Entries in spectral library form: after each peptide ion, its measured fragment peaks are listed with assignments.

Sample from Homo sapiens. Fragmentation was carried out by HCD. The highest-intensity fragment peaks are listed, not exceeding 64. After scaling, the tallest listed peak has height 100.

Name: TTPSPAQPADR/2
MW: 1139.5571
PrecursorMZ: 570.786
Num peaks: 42
101.071 1 imm(Q)
112.076 1
129.102 2
130.086 11
141.102 2 internal PA-CO
157.097 28
169.097 5 internal PA
175.107 17 a2
175.119 6 y1
185.092 34 b2-H2O
203.102 20 b2
204.134 1
238.120 1
282.142 1 b3-H2O
284.645 1 y5-H2O++
297.155 10 internal PAQ
353.180 2 internal PSPA
369.179 2 b4-H2O
377.695 100 y7++
378.151 2
421.210 11 y8++
426.205 1
442.230 1
458.234 30 y4
460.731 2 y9-H2O++
469.737 61 y9++
472.486 1
481.241 4 internal PSPAQ
520.258 1 y10++
530.756 2
539.765 7
586.292 9 y5
657.329 7 y6
754.382 57 y7
806.601 1
841.413 12 y8
851.397 5
900.138 1
938.288 2
938.468 35 y9
1001.345 1
1108.968 1
ID confidence: 99%

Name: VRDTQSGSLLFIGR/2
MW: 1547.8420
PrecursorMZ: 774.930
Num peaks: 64
112.088 16 imm(R-NH3)
115.087 17
120.081 76 imm(F)
129.102 19
147.113 34
158.092 27 y1-NH3
171.113 19 internal IG
175.119 100 y1
183.149 18
199.108 25
211.144 14
215.114 30 y2-NH3
219.149 14
227.102 18
232.141 46 y2
233.165 17 internal LF-CO
239.150 92 b2-NH3
256.177 46 b2
261.160 20 internal LF
274.187 35
318.182 24 internal FIG
328.198 26 y3-NH3
345.223 41 y3
354.176 24 b3-NH3
371.204 70 b3
373.209 94
389.219 16
428.179 14
455.225 14 b4-NH3
472.253 14 b4
486.275 28
492.295 43 y4
557.310 22
605.374 20 y5
644.341 34
651.299 16
652.301 37
670.304 21
757.422 27
758.387 20
764.381 13
765.387 19
766.400 16
831.390 17 b8
862.518 40 y8
916.480 17 a9
944.475 39 b9
949.547 74 y9
1029.562 17
1057.563 72 b10
1060.575 15 y10-NH3
1077.618 28 y10
1176.617 20
1178.658 73 y11
1204.631 59 b11
1206.609 15
1236.577 23
1276.675 16
1293.683 84 y12
1317.720 16 b12
1337.631 38
1374.741 33 b13
1392.771 24
1393.744 17
ID confidence: 99%

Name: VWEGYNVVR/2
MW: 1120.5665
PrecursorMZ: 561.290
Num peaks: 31
127.086 52
130.065 7
132.081 8
136.075 1 imm(Y)
159.091 11 imm(W)
170.060 6
175.119 11 y1
187.086 27
213.138 1
216.101 3
241.133 1
257.162 1 y2-NH3
258.159 35 a2
274.186 5 y2
286.154 33 b2
288.133 1 internal WE-CO
299.102 4
316.127 6 internal WE
373.254 3 y3
415.194 1 b3
487.300 7 y4
494.238 2
503.240 6 y8-NH3++
511.754 3 y8++
545.230 1
650.359 6 y5
707.382 56 y6
818.414 7 y7-H2O
819.405 4 y7-NH3
836.423 100 y7
1022.500 7 y8
ID confidence: 99%